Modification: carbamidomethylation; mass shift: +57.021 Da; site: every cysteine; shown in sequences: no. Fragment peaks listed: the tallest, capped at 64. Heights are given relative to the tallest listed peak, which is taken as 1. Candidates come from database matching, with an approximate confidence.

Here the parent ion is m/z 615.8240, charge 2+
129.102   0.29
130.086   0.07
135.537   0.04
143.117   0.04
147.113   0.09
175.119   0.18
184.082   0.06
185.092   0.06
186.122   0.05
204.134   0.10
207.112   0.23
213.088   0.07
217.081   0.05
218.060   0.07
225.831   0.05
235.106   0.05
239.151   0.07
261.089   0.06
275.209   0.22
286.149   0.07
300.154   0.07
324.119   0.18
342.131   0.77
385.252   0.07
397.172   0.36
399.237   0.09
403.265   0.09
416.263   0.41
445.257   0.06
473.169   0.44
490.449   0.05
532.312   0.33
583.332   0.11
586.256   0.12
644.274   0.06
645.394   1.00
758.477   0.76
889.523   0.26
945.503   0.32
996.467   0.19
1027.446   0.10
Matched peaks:
- y(1), 147.11
- y(2), 275.21
- y(3), 403.27
- y(4), 532.31
- y(5), 645.39
- y(6), 758.48
- y(7), 889.52
- y(7)²⁺, 445.26
- b(2), 213.09
- b(3), 342.13
- b(4), 473.17
- b(5), 586.26
- y(1)-H2O, 129.10
- y(1)-NH3, 130.09
- b(3)-H2O, 324.12
- a(2), 185.09
- int. EM, 261.09
Top candidate: (-17.03)-QTEMLLEQKK
Probability: 75%
Could also be: (-17.03)-QTEMIIEQKK (prob. 25%)
These differ only by I and L, which have the same mass.
Observed mass: 1229.633 Da

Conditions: The study covers Spodoptera frugiperda and Trichoplusia ni. Sample details: strain: High Five; material: cells; extract: tryptic peptides, high pH reversed-phase prefractionated; method: MaxQuant Andromeda peak list, HCD FTMS. Protein cleavage by trypsin. The peak lists were processed by MaxQuant, which moves fragments of known charge to their 1+ m/z.